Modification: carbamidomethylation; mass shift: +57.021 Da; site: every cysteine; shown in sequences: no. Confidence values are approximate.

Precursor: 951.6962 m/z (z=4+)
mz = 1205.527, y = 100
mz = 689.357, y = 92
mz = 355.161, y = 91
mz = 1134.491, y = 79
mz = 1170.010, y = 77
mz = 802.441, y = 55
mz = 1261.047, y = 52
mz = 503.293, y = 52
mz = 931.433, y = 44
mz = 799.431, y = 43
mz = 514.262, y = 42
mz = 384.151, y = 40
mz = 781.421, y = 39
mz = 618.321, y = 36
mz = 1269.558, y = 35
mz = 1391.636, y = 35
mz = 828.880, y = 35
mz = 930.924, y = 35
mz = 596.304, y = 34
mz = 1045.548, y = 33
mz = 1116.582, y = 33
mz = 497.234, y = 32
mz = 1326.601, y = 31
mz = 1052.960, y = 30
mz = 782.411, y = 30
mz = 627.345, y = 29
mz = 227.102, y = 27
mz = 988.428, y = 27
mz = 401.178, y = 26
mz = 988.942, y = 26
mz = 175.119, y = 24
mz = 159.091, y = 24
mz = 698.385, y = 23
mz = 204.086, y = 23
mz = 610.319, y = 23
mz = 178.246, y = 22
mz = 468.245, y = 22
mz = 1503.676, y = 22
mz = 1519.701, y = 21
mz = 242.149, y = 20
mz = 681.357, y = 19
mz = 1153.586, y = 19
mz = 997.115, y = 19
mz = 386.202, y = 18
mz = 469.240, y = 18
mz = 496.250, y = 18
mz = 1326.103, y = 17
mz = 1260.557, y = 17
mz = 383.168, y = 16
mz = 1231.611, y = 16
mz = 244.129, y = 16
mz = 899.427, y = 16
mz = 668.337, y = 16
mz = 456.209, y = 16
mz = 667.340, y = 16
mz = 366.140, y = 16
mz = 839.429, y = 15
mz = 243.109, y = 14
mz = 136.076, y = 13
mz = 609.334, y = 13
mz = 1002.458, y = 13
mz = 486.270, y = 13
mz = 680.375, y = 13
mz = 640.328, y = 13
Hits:
- QNSAIIATPEQLQAAYEDGFHQCDAGWLADQTVR: 0.99
PTMs: only the fixed ones | Formula: C164H247N47O56S | Share of listed intensity explained: 87% | Bond coverage: 24 of 33 | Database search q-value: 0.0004 | From protein: Aggrecan core protein (ACAN, P16112) | Measured neutral mass: 3802.756 Da | Specificity: one end was not made by the enzyme
Peak annotations:
y21++	1205.53
y6	689.36
internal-PEQ	355.16
y19++	1134.49
y20++	1170.01
y7	802.44
y22-NH3++	1261.05
y4	503.29
y16++ iso1	931.43
b8	799.43
b5	514.26
b4-NH3	384.15
b8-H2O	781.42
y5	618.32
y22++	1269.56
y12	1391.64
y14++	828.88
y16++	930.92
internal-PEQLQ	596.30
y9	1045.55
y10	1116.58
b5-NH3	497.23
y23++ iso1	1326.60
y18++	1052.96
b8-NH3	782.41
b6	627.35
internal-PE	227.10
b4	401.18
y1	175.12
immonium W	159.09
b7	698.39
b6-NH3	610.32
internal-PEQL	468.25
y13	1519.70
internal-QL	242.15
b7-NH3	681.36
b11	1153.59
internal-NSAI	386.20
b5-H2O	496.25
y23++	1326.10
y22-H2O++	1260.56
b4-H2O	383.17
y11	1231.61
internal-TPEQ	456.21
internal-PEQLQA	667.34
b2	243.11
immonium Y	136.08
b6-H2O	609.33
y26+++	1002.46
y4-NH3	486.27
b7-H2O	680.38

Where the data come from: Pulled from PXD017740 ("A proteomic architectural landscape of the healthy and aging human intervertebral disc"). This sample is of Homo sapiens origin. Spatial proteomics of human lumbar intervertebral discs from a young and an aged cadaver, sampling 11 locations (outer and inner annulus fibrosus, nucleus pulposus and transition zone) across three disc levels to build a reference proteome and describe age-related changes. Conditions of this sample: material: intervertebral disc; extract: 4M guanidine hydrochloride extract, tryptic peptides; fraction: high pH reversed-phase fraction 2. Proteolysis: trypsin. Instrument: Orbitrap Fusion Lumos; fragmentation: HCD.